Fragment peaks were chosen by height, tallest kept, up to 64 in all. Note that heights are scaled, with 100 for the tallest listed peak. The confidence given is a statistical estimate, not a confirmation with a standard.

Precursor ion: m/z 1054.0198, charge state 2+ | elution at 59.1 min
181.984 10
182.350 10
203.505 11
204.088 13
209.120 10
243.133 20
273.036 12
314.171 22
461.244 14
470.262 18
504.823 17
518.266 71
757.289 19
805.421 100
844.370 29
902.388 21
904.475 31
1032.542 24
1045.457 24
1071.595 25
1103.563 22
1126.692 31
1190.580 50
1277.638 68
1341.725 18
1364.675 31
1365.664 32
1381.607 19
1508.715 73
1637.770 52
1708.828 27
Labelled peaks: 461.244 = y4, 518.266 = y5 +G, 805.421 = y8 +STV, 904.475 = y9 +V, 1032.542 = y10 +Q, 1103.563 = y11 +A, 1277.638 = y13 +SS, 1364.675 = y14 +S, 1508.715 = y16 +GS, 1637.770 = y17 +E, 1708.828 = y18 +A, 470.262 = b5, 243.133 = int LE, 314.171 = int LEA
ID: GVLEAEGSSSSAQVSTVGQASR
Match confidence: firm, 99%
Could also be: none close
Mods: none | Calculated monoisotopic mass: 2106.0189 Da | Error: +2.9 ppm | Explained intensity: 62% | Cleavages seen: 11 of 21 | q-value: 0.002 | Residues the ladder does not order: G1-E4, G7-S8, S15-V17, Q19-R22

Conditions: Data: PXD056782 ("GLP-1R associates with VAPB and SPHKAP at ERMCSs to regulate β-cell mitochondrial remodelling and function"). Species: Rattus norvegicus. Proteins were proteolysed with trypsin. Note that the data were acquired on Q Exactive with HCD fragmentation.